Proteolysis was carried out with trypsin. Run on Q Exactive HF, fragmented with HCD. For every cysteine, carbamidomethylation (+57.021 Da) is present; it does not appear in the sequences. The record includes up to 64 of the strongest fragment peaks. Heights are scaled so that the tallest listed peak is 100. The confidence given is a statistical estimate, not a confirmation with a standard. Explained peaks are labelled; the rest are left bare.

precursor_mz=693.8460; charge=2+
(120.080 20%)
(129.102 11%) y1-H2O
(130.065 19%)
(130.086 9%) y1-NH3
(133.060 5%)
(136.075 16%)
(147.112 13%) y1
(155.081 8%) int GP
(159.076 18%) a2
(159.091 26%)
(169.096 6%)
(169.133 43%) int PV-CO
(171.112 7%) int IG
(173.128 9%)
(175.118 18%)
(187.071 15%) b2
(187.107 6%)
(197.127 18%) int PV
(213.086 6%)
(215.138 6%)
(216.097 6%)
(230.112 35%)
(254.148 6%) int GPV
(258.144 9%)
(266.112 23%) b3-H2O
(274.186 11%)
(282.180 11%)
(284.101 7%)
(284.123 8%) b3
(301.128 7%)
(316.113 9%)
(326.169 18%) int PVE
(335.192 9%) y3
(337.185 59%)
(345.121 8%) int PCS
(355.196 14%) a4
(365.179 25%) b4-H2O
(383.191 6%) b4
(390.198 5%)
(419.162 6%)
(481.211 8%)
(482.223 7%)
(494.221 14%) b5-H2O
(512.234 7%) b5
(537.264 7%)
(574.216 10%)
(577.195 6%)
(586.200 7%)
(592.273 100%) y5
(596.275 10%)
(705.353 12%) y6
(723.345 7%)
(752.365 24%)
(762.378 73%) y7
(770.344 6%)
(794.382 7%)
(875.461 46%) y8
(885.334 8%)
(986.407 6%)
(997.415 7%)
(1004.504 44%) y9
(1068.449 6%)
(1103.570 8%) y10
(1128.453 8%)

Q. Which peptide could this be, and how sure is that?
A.
1. EGPVEIGLPCSTK | secure

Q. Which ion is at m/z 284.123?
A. m/z 284.123 = b3; the first 3 residues (EGP), charge 1+.